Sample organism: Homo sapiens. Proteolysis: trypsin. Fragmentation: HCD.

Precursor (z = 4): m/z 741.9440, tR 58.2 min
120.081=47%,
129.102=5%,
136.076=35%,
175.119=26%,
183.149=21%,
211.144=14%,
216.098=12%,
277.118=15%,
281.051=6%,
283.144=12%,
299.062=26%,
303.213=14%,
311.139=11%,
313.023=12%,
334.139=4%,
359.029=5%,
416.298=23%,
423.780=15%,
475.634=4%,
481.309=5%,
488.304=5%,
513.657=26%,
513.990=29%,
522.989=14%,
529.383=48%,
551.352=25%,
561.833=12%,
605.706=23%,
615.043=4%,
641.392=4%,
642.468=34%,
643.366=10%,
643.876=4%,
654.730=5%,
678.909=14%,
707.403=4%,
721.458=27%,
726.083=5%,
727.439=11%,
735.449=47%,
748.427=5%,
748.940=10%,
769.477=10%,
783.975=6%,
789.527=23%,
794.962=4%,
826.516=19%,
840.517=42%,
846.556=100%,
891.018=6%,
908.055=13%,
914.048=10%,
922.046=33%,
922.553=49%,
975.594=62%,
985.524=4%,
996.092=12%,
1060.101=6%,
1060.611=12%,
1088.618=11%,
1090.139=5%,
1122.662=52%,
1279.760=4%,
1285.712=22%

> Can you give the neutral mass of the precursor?
2963.747 Da, obtained as 4 × (m/z − 1.00728).

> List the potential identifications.
RIFQERLKITALPLYFEGFLLIKR
ID confidence: 99%

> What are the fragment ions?
175.12: y1
303.21: y2
416.30: y3
529.38: y4
642.47: y5
789.53: y6
846.56: y7
423.78: y7++
975.59: y8
488.30: y8++
1122.66: y9
561.83: y9++
1285.71: y10
643.37: y10++
748.43: y12++
891.02: y15++
678.91: b11++
735.45: b12++
783.98: b13++
522.99: b13+++
840.52: b14++
922.05: b15++
615.04: b15+++
1060.10: b17++
1088.62: b18++
726.08: b18+++
183.15: int LP-CO
211.14: int LP
277.12: int FE
283.14: int YF-CO
311.14: int YF
334.14: int FEG
120.08: imm. F
136.08: imm. Y
922.55: b15++ isotope
1060.61: b17++ isotope

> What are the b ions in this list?
b11, b12, b13, b14, b15, b17 and b18.

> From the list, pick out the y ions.
y1, y2, y3, y4, y5, y6, y7, y8, y9, y10, y12 and y15.

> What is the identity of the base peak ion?
The peak at m/z 846.556 comes from y7, that is, the last 7 residues (GFLLIKR), charge 1+.

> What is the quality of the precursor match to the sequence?
Against the calculated m/z of 741.9442, the error is -0.3 ppm.